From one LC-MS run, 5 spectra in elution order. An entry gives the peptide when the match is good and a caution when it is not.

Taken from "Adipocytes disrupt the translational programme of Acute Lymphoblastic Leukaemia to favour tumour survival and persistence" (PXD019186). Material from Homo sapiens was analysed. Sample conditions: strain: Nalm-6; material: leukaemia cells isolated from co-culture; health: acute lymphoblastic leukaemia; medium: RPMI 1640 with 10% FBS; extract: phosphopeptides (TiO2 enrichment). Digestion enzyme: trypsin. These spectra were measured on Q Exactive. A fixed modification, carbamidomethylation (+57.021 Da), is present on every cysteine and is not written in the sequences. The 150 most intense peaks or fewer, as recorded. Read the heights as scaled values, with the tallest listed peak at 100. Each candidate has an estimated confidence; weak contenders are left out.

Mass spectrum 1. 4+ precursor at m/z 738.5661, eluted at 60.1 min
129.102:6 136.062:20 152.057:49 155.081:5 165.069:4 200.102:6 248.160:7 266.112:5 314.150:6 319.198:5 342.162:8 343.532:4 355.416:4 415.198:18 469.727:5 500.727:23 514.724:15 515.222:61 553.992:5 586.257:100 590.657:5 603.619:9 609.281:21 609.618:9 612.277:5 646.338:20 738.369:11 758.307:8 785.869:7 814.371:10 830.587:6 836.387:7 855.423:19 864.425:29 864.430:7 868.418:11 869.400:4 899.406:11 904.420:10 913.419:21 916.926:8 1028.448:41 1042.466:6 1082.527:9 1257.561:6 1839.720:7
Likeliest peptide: RGEGDAPFS[+79.9663]EPGTTSTQRPSS[+79.9663]PETATK, possible or RGEGDAPFS[+79.9663]EPGTTSTQRPS[+79.9663]SPETATK, unlikely or RGEGDAPFS[+79.9663]EPGTTS[+79.9663]TQRPSSPETATK, unlikely or RGEGDAPFS[+79.9663]EPGTT[+79.9663]STQRPSSPETATK, unlikely
Assigned peaks (first sequence): b6 at 586.257, b5 at 515.222, b10-H3PO4 at 1028.448, y17^3+ at 609.281, y17^2+ at 913.419, y6 at 646.338, b10-H3PO4^2+ at 514.724, b9-H3PO4 at 899.406, y17-H2O^2+ at 904.420, y17^3+ isotope at 609.618, b7^2+ at 342.162, y14^2+ at 785.869, y17-H3PO4^2+ at 864.430, y2 at 248.160, y15^2+ at 836.387, y1-H2O at 129.102, y3 at 319.198, internal PG at 155.081

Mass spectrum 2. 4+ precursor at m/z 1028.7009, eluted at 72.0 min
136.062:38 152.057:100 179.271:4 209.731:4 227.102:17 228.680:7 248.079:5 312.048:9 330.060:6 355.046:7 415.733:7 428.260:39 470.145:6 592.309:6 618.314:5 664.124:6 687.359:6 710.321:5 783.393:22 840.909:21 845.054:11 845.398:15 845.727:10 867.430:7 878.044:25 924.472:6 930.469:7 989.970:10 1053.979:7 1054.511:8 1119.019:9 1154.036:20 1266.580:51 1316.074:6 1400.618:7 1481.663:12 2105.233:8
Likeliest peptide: KGGSYVFQSDEGPEPEAEES[+79.9663]DLDSGSVHSASGRPDGPVR, possible
Assigned peaks: y4 at 428.260, y16^2+ at 783.393, y17^2+ at 840.909, y23-H3PO4^2+ at 1154.036, b14 at 1481.663, b8 at 867.430, y21-H3PO4^2+ at 1053.979, b6 at 592.309, y25^2+ at 1316.074, y12^2+ at 618.314

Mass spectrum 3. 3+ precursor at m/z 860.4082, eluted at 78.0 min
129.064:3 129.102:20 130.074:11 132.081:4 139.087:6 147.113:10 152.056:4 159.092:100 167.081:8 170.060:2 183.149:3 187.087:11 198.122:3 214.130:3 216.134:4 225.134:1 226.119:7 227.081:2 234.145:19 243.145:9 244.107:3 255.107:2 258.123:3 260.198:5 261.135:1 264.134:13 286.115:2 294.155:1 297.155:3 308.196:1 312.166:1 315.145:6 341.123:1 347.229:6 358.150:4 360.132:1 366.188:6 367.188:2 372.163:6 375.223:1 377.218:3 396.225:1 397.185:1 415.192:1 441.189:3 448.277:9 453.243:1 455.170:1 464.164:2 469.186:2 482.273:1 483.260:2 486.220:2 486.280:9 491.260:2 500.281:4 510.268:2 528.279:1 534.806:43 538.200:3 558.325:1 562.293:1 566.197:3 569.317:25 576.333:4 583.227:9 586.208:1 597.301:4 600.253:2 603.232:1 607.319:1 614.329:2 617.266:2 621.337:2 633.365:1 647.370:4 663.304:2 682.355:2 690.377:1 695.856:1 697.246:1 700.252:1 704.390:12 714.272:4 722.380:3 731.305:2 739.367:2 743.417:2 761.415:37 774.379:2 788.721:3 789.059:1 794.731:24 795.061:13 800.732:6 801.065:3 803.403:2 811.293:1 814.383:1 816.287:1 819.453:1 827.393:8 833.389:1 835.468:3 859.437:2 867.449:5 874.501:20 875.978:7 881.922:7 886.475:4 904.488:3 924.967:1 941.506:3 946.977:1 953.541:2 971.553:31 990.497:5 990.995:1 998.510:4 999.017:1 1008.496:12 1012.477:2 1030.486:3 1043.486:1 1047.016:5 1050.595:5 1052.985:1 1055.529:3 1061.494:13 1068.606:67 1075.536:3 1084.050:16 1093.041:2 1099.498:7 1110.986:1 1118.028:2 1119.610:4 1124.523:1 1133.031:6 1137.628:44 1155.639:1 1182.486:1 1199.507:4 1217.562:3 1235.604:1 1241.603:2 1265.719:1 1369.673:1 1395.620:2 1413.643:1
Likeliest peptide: GAWGNNMNSGLNKS[+79.9663]PPLGGAQTISK, confident
Elemental formula: C106H172N33O38PS; Share of listed intensity explained: 64%
Assigned peaks: immonium W at 159.092, y11 at 1068.606, y12-H3PO4 at 1137.628, y11^2+ at 534.806, y8 at 761.415, y10 at 971.553, y12-H3PO4^2+ at 569.317, y1-H2O at 129.102, y9 at 874.501, y2 at 234.145, y22-H3PO4^2+ at 1084.050, y7 at 704.390, y1 at 147.113, y10^2+ at 486.280, internal NK at 243.145, y4 at 448.277, b6-NH3 at 583.227, y18-H3PO4^2+ at 875.978, y22^2+ at 1133.031, y3 at 347.229, b4 at 372.163, b3 at 315.145, y11-H2O at 1050.595, internal WGN at 358.150, b7-NH3 at 714.272, y2-H2O at 216.134, y20-H3PO4^2+ at 998.510, y6 at 647.370, y5 at 576.333, y21-H3PO4^2+ at 1055.529, y23-NH3^2+ at 1217.562, b2 at 129.064, y19-H3PO4^2+ at 941.506, internal WG at 244.107, internal AW at 258.123, internal GNN at 286.115, y13^2+ at 682.355, y14^2+ at 739.367, b6 at 600.253, y10-H2O at 953.541, b5-NH3 at 469.186, y18^2+ at 924.967, y12 at 1235.604, y20-H3PO4^2+ isotope at 999.017, y13-H3PO4 at 1265.719, internal NNM at 360.132, y13-H3PO4^2+ at 633.365, y22-NH3^2+ at 1124.523, internal PPL at 308.196, b14-H3PO4 at 1413.643, internal PLGGA at 396.225, y5-H2O at 558.325

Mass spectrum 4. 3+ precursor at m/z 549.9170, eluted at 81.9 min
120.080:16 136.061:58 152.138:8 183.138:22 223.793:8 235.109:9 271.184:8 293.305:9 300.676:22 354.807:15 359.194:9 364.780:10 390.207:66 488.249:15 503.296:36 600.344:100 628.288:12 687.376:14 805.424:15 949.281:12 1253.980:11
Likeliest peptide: SFSLASS[+79.9663]SNSPISQR, unlikely or SFSLASSS[+79.9663]NSPISQR, unlikely or SFS[+79.9663]LASSSNSPISQR, unlikely or SFSLAS[+79.9663]SSNSPISQR, unlikely
Assigned peaks (first sequence): y5 at 600.344, y3 at 390.207, y4 at 503.296, y5^2+ at 300.676, immonium F at 120.080, b5-H2O at 488.249, y6 at 687.376, b2 at 235.109, internal SLAS at 359.194

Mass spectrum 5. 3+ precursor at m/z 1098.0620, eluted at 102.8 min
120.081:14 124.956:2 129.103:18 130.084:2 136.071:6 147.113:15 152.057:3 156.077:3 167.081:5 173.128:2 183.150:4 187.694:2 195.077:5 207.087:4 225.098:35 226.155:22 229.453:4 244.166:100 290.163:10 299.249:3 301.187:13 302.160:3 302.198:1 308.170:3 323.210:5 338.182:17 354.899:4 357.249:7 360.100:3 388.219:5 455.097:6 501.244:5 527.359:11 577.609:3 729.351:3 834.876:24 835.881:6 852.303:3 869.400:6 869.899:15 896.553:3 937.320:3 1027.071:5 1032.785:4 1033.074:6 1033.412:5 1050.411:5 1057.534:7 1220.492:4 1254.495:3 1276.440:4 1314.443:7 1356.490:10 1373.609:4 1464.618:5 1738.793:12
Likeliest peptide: HSIYS[+79.9663]S[+79.9663]DEDDEDFEMCDHDYDGLLPK, likely or HSIY[+79.9663]SS[+79.9663]DEDDEDFEMCDHDYDGLLPK, unlikely or HSIY[+79.9663]S[+79.9663]SDEDDEDFEMCDHDYDGLLPK, unlikely
Assigned peaks (first sequence): y2 at 244.166, b2 at 225.098, y2-H2O at 226.155, y1-H2O at 129.103, b3 at 338.182, y1 at 147.113, immonium F at 120.081, y5 at 527.359, y3 at 357.249, y9 at 1057.534, b4 at 501.244, b2-H2O at 207.087